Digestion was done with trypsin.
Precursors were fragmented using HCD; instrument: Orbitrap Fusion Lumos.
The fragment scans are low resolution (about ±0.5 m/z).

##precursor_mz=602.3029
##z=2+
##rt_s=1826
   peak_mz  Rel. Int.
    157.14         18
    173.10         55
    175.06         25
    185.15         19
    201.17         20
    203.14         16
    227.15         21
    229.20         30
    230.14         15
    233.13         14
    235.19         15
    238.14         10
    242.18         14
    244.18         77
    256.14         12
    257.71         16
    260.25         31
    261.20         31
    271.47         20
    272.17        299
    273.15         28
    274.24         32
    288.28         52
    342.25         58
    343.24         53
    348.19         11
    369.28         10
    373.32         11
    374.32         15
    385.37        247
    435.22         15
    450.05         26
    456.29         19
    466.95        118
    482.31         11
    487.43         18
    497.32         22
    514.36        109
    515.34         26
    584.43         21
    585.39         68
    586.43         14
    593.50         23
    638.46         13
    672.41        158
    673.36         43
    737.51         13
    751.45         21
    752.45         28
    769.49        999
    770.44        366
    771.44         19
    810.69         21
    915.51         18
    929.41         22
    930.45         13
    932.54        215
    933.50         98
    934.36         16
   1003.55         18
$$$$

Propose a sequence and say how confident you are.
  DGVYPSAPEIR, probability 0.99

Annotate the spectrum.
173.10: b2+ | 175.06: y1+ | 244.18: a3+ | 272.17: b3+ | 288.28: y2+ | 385.37: y7++ | 466.95: y8++ | 497.32: y4-NH3+ | 514.36: y4+ | 515.34: y4+ iso1 | 585.39: y5+ | 586.43: y5+ iso1 | 593.50: p-H2O++ | 672.41: y6+ | 751.45: y7-H2O+ | 752.45: y7-NH3+ | 769.49: y7+ | 770.44: y7+ iso1 | 932.54: y8+ | 933.50: y8+ iso1

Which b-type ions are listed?
b2 and b3.

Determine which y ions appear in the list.
y1, y2, y4, y5, y6, y7 and y8.